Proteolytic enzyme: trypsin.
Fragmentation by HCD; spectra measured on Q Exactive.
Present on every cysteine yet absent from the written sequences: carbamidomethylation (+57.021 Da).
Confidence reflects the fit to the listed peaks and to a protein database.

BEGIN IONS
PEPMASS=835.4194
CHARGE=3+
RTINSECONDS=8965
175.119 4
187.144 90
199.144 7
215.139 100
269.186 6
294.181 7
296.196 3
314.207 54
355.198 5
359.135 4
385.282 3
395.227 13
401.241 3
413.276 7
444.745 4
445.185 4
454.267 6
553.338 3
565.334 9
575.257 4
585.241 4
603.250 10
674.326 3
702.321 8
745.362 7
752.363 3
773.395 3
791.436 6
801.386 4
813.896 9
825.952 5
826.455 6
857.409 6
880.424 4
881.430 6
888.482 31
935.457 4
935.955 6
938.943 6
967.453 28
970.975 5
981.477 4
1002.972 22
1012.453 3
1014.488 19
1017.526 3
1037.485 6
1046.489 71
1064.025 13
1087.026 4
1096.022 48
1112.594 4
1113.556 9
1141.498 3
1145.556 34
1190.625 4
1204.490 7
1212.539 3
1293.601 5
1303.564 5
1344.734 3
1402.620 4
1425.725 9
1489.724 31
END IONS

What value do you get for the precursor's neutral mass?
Using (m/z − 1.00728) × 3, the mass is 2503.236 Da.

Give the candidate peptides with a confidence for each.
TLVVSAGYSHPVEM[Oxidation]EPPEGITFK (confident)

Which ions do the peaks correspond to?
187.14 (a2) | 199.14 (VV internal) | 215.14 (b2) | 294.18 (y2) | 296.20 (b3-H2O) | 314.21 (b3) | 385.28 (a4) | 395.23 (y3) | 413.28 (b4) | 444.75 (y8²⁺) | 445.19 (GYSH internal) | 553.34 (b6-H2O) | 565.33 (y5) | 745.36 (y13²⁺) | 791.44 (b8) | 813.90 (y14²⁺) | 857.41 (b16²⁺) | 888.48 (y8) | 935.46 (y17-CH4SO²⁺) | 935.96 (y17-CH4SO²⁺ M+1) | 938.94 (y16²⁺) | 967.45 (y17²⁺) | 970.98 (y18-CH4SO²⁺) | 1002.97 (y18²⁺) | 1014.49 (y19-CH4SO²⁺) | 1017.53 (y9) | 1037.49 (y19-H2O²⁺) | 1046.49 (y19²⁺) | 1064.03 (y20-CH4SO²⁺) | 1087.03 (y20-H2O²⁺) | 1096.02 (y20²⁺) | 1113.56 (y21-CH4SO²⁺) | 1145.56 (y21²⁺) | 1293.60 (y11) | 1425.73 (y13-CH4SO) | 1489.72 (y13)

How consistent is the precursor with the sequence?
Error +2.4 ppm vs. calculated m/z 835.4174.